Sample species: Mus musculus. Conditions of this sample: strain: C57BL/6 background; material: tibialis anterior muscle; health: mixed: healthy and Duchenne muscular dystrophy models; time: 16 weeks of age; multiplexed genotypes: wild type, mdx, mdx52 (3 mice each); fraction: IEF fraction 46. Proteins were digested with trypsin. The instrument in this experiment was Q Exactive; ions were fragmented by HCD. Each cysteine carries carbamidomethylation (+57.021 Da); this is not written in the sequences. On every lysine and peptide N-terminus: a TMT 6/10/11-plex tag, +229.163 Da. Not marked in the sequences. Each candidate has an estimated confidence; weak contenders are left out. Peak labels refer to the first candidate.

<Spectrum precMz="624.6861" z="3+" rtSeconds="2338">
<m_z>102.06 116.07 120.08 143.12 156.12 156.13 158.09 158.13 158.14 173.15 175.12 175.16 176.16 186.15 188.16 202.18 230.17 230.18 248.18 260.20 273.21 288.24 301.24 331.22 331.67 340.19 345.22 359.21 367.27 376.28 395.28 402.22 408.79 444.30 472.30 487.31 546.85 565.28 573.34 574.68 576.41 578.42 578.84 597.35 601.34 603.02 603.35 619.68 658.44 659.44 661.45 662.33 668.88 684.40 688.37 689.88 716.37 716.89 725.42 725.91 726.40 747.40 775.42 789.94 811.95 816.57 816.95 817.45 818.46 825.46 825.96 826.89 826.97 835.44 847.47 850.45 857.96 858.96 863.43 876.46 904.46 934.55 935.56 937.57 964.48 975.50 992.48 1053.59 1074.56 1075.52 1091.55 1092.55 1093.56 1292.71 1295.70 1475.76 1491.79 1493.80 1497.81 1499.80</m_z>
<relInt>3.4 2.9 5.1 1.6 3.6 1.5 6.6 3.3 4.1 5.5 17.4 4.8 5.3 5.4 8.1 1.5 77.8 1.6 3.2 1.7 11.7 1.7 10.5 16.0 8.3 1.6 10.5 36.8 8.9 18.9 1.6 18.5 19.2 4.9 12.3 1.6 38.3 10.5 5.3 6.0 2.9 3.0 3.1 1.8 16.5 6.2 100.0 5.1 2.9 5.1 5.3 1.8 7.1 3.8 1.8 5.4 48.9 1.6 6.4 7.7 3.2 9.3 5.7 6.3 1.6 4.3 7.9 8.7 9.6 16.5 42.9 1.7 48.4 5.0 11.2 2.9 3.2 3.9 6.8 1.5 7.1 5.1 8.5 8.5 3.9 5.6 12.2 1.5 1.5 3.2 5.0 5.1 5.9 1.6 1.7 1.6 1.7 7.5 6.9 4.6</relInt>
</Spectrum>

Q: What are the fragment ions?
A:
imm(E) 102.06
imm(F) 120.08
cleaved tag 230.17
a1 331.22
b1 359.21
y2 2+ 367.27
y1 376.28
a2 444.30
b2 472.30
y5-CH4SO 2+ 546.85
a3 573.34
y5 2+ 578.84
b3 601.34
precursor-CH4SO 3+ 603.35
a4 688.37
b4 716.37
y3-CH4SO 816.57
a5 835.44
b5 863.43
a6 964.48
b6 992.48
b7-CH4SO 1075.52

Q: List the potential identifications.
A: ELEDFEM[Oxidation]KK - 99%

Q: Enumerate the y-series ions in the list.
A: y1, y2 and y5.

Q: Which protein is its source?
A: ATP-binding cassette sub-family F member 2 (Abcf2, Q99LE6), residues 64 to 72.

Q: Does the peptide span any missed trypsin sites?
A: Yes, 1; the enzyme did not cut after K8.